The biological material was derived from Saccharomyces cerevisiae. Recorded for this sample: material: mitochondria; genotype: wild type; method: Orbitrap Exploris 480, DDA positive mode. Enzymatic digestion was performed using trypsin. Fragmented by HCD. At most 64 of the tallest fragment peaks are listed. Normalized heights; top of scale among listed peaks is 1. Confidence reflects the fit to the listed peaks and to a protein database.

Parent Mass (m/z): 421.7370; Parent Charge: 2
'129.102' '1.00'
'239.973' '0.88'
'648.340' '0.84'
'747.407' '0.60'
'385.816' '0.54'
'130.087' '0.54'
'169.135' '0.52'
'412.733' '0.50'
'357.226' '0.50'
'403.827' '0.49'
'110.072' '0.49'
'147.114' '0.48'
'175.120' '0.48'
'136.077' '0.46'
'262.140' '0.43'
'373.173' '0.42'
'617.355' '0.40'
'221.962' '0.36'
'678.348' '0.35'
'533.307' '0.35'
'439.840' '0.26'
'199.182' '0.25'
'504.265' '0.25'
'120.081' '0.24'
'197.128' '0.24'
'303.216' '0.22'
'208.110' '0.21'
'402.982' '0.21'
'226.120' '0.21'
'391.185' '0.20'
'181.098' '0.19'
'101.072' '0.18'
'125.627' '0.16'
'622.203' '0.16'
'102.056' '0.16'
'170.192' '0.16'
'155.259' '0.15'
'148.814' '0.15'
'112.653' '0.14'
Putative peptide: QPLIEDK
Confidence: 99%
Other possibilities: nothing close
Mods: none
Error: +5.8 ppm
Explained intensity: 37%
Bond coverage: 5 of 6
Observed mass: 841.459 Da
Residues the ladder does not order: Q1-P2
Fragment matches: 147.11 = y1; 262.14 = y2; 391.19 = y3; 504.27 = y4; 617.36 = y5; 226.12 = b2; 129.10 = y1-H2O; 130.09 = y1-NH3; 373.17 = y3-H2O; 208.11 = b2-H2O; 678.35 = b6-H2O; 101.07 = a1; 412.73 = precursor-H2O^2; 102.06 = immonium E